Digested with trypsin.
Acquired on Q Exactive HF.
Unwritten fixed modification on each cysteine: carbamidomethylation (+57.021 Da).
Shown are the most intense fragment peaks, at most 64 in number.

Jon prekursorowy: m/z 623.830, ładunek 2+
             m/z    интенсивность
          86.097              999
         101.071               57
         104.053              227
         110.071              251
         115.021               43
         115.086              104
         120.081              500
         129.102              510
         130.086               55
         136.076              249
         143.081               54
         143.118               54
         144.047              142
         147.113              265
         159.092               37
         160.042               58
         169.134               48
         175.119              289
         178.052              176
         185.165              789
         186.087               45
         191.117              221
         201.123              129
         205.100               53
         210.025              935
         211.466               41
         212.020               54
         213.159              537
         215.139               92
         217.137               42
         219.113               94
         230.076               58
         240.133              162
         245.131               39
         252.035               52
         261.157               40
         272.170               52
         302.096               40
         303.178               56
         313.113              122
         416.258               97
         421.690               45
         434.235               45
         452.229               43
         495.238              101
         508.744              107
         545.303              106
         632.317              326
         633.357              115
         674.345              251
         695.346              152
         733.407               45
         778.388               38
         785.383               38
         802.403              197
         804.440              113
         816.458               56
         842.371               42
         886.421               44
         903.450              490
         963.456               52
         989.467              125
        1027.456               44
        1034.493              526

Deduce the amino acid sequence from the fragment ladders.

For the precursor at m/z 623.830 in charge state 2+, the neutral mass is 1245.645 Da.

y-ion series, C-terminus onward, starting at 19.018 (water plus a proton):
y1 175.119: +156.101 = R
y2 303.178: +128.059 = Q
y3 416.258: +113.080 = L/I
y4 545.303: +129.045 = E
y5 674.345: +129.042 = E
y6 802.403: +128.058 = Q
y7 903.450: +101.047 = T
y8 1034.493: +131.043 = M
From the final y ion to the whole peptide (MH+): 212.16 = a gap, perhaps L/I + V

The steps fix [212.16 Da]MTQEELQR, where a mass stands for residues that they leave open. Any L could be I.

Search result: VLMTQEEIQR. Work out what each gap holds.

VL weighs 212.152, for the gap of 212.16.
The whole peptide comes to 1245.639 Da, against 1245.645 measured.

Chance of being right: 0.99
Peaks accounted for: 86.097 -> Imm-L/I; 185.165 -> a2; 213.159 -> b2; 1034.493 -> y8; 903.450 -> y7; 175.119 -> y1; 674.345 -> y5; 104.053 -> Imm-M; 802.403 -> y6; 508.744 -> y8-H2O 2+; 545.303 -> y4; 416.258 -> y3; 101.071 -> Imm-Q; 303.178 -> y2; 886.421 -> y7-NH3; 452.229 -> y7 2+; 217.137 -> internal LM-CO; 245.131 -> internal LM; 785.383 -> y6-NH3